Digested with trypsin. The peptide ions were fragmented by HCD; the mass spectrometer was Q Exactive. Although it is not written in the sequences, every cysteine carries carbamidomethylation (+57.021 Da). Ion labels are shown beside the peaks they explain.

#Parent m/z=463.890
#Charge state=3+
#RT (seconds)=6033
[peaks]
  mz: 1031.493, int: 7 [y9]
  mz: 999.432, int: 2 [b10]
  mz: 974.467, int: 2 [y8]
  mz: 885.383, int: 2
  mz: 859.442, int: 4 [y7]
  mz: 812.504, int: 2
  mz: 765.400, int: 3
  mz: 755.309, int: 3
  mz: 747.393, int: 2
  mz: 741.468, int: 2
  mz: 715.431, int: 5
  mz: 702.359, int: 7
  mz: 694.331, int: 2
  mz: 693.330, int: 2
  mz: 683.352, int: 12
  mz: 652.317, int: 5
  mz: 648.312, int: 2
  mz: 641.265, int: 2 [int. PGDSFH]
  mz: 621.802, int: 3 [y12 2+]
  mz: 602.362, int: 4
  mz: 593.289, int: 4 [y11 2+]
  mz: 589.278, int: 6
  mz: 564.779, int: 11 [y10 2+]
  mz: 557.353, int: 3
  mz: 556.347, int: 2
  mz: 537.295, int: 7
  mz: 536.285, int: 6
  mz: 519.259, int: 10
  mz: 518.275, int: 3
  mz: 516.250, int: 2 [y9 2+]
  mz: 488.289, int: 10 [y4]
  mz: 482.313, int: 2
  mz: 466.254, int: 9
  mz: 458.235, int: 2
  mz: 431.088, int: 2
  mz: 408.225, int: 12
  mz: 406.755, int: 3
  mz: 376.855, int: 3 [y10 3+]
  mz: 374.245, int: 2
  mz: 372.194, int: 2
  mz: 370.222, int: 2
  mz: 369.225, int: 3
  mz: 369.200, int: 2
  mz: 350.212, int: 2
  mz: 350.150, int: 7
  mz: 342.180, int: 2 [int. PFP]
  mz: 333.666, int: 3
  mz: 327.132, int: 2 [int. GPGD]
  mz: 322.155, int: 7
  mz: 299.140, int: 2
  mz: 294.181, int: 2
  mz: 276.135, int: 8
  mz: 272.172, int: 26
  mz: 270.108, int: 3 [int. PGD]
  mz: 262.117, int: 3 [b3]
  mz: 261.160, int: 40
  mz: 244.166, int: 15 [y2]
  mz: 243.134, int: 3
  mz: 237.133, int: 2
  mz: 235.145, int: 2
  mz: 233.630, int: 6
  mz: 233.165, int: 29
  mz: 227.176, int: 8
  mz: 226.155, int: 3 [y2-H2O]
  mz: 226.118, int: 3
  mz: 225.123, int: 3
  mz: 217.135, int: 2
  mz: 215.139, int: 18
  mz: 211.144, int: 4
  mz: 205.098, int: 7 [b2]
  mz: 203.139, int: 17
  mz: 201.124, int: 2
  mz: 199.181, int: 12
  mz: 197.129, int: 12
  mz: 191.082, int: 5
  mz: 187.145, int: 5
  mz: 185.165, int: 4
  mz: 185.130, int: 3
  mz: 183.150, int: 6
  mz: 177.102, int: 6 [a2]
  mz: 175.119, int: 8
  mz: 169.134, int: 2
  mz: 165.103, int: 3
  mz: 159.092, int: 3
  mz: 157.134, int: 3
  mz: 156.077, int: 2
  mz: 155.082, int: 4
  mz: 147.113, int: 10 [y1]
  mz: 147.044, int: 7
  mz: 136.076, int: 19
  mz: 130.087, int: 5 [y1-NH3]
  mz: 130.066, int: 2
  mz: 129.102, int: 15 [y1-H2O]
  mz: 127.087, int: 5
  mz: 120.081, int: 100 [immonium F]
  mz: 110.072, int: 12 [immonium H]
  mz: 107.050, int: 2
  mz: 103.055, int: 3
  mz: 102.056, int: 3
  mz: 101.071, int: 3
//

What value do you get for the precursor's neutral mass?
Evaluating 3 × (m/z − 1.00728) gives 1388.648 Da.

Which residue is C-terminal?
Residue: lysine (K).

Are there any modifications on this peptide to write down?
None to report.

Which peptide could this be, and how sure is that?
FGGPGDSFHPFPK
How sure: 99%
Runners-up: none